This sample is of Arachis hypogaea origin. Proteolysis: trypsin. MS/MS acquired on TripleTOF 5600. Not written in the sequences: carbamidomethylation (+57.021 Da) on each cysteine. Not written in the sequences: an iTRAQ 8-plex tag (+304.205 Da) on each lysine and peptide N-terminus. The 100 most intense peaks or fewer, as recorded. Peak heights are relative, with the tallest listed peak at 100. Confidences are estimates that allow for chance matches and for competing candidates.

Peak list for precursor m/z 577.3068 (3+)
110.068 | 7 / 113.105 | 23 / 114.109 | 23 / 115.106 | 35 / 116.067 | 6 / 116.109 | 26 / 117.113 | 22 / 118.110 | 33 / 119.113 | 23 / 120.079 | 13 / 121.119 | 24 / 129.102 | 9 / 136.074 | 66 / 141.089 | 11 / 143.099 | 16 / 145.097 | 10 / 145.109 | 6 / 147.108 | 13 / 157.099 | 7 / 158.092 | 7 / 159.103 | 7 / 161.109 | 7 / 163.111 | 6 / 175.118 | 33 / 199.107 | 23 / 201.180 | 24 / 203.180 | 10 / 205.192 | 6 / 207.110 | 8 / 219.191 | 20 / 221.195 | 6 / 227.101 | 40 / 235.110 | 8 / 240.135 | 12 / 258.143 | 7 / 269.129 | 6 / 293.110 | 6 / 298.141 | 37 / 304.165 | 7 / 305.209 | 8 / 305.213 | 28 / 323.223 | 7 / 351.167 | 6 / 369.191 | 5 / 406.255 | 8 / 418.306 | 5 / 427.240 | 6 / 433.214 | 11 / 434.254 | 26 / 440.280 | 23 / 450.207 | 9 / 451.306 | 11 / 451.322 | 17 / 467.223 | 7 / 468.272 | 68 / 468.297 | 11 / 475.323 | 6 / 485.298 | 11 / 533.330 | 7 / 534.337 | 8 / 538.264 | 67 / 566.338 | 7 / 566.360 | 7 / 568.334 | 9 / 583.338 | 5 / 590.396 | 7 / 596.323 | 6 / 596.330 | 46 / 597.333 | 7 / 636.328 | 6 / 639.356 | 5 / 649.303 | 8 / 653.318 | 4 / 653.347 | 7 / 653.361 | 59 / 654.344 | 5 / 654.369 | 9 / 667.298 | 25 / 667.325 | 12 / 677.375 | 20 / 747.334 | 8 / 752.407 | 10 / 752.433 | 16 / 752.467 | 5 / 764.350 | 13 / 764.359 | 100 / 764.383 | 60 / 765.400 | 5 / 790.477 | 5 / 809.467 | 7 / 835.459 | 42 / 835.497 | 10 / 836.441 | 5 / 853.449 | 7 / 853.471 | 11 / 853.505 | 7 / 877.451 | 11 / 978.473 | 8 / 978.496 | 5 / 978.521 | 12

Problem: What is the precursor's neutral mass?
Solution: The value is 1728.899 Da, the product of (m/z − 1.00728) and 3.

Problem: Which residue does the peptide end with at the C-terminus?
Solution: Arginine [R].

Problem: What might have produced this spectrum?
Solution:
1. YQGVTIPEAYER: 0.99

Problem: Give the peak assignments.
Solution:
  113.11 reporter ion
  114.11 reporter ion
  115.11 reporter ion
  116.11 reporter ion
  117.11 reporter ion
  118.11 reporter ion
  119.11 reporter ion
  121.12 reporter ion
  129.10 int(GV-CO)
  136.07 immonium Y
  157.10 int(GV)
  158.09 y1-NH3
  175.12 y1
  199.11 int(PE-CO)
  227.10 int(PE)
  235.11 int(AY)
  298.14 int(PEA)
  304.17 y2
  305.21 cleaved tag
  440.28 a1
  450.21 y3-NH3
  467.22 y3
  468.27 b1
  538.26 y4
  568.33 a2
  596.33 b2
  597.33 b2 13C
  636.33 b3-NH3
  649.30 y5-H2O
  653.36 b3
  654.37 b3 13C
  667.30 y5
  747.33 y6-NH3
  752.43 b4
  764.36 y6
  835.46 b5-H2O
  836.44 b5-NH3
  853.47 b5
  877.45 y7
  978.50 y8

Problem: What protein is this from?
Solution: Glucose-6-phosphate 1-dehydrogenase (Ahy_A01g003929, A0A445EUJ0), residues 397 to 408; the same sequence is also encoded elsewhere (other genes: 1).

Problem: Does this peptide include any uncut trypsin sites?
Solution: Zero.

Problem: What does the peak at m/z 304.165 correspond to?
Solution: m/z 304.165 is y2: the last 2 residues (ER), charge 1+.

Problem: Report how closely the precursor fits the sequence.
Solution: Calc. m/z 577.3069, error -0.2 ppm.